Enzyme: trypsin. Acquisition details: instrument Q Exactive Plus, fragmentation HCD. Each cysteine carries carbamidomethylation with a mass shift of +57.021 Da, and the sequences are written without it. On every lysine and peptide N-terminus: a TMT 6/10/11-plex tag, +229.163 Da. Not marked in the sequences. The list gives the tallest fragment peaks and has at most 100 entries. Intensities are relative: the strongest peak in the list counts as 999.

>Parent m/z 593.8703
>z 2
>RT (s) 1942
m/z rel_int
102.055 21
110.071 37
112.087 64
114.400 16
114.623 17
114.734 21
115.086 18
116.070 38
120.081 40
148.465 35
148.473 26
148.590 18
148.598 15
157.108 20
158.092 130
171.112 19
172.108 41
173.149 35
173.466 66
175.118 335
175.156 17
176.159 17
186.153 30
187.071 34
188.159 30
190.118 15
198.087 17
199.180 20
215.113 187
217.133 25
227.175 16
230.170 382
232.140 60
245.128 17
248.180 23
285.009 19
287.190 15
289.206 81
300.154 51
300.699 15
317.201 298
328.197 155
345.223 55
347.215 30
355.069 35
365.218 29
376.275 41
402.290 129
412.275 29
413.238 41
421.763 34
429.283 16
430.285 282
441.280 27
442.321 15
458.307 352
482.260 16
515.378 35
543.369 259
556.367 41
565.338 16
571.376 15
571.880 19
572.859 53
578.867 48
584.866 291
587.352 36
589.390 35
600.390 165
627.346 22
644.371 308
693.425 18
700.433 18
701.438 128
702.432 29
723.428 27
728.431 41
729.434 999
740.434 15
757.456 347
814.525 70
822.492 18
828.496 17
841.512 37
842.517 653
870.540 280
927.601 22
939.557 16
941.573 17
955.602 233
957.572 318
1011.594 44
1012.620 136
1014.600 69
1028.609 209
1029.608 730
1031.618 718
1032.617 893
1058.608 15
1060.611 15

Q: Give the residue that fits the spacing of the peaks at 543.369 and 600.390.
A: They sit 57.021 apart, and that matches glycine (G) (residue mass 57.021).

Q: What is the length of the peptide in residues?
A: It has 9 residues.

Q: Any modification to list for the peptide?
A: No modification to report.

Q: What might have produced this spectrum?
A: SIIGELLGR (0.99)

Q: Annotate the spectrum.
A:
* 175.118 = y1
* 232.140 = y2
* 345.223 = y3
* 458.307 = y4
* 587.352 = y5
* 644.371 = y6
* 757.456 = y7
* 870.540 = y8
* 317.201 = b1
* 430.285 = b2
* 543.369 = b3
* 600.390 = b4
* 729.434 = b5
* 842.517 = b6
* 955.602 = b7
* 1012.620 = b8
* 157.108 = y1-H2O
* 158.092 = y1-NH3
* 215.113 = y2-NH3
* 328.197 = y3-NH3
* 441.280 = y4-NH3
* 627.346 = y6-NH3
* 740.434 = y7-NH3
* 412.275 = b2-H2O
* 289.206 = a1
* 402.290 = a2
* 515.378 = a3
* 701.438 = a5
* 814.525 = a6
* 927.601 = a7
* 584.866 = precursor-H2O++
* 171.112 = IG internal
* 187.071 = GE internal
* 199.180 = II-CO internal
* 227.175 = II internal
* 300.154 = IGE internal
* 413.238 = IIGE internal
* 102.055 = immonium E
* 112.087 = immonium R-NH3
* 230.170 = tag ion